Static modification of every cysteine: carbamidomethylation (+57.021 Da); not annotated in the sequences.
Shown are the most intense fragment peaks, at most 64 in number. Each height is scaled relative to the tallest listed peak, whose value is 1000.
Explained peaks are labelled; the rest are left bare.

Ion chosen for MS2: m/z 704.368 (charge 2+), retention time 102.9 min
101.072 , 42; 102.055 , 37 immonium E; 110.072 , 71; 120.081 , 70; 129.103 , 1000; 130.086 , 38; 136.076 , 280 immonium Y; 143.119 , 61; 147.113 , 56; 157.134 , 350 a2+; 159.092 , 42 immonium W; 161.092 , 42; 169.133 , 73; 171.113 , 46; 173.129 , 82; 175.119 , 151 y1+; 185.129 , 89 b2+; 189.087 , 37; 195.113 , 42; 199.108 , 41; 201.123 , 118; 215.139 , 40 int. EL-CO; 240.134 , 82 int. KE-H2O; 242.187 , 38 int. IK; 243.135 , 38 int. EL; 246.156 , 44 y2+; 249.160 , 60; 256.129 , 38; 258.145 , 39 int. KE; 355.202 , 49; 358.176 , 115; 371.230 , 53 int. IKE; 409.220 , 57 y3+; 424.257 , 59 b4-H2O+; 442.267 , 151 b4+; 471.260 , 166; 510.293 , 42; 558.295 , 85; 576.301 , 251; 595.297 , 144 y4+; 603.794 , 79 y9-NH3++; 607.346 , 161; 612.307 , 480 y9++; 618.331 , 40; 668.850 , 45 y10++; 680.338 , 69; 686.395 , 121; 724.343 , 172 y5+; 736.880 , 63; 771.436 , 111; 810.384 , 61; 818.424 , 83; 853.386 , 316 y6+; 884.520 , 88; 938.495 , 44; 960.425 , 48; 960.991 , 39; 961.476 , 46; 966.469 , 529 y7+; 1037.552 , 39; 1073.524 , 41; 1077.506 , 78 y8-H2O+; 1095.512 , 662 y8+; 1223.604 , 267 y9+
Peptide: AIKELEEWYAR
Confidence: 0.99
Modified residues: none
Elemental formula: C65H98N16O19
Monoisotopic mass: 1406.7194 Da
Intensity explained: 54%
Order not fixed by the main ion series: none

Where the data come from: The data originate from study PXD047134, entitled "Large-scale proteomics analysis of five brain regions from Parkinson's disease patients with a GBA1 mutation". Taxon: Homo sapiens. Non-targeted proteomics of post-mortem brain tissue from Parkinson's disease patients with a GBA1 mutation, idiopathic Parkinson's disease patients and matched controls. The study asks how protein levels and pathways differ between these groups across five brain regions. The sample: material: brain tissue; clinical group: idiopathic Parkinson's disease. Proteins were digested with trypsin. Fragmentation was carried out by HCD, with Q Exactive HF as the instrument.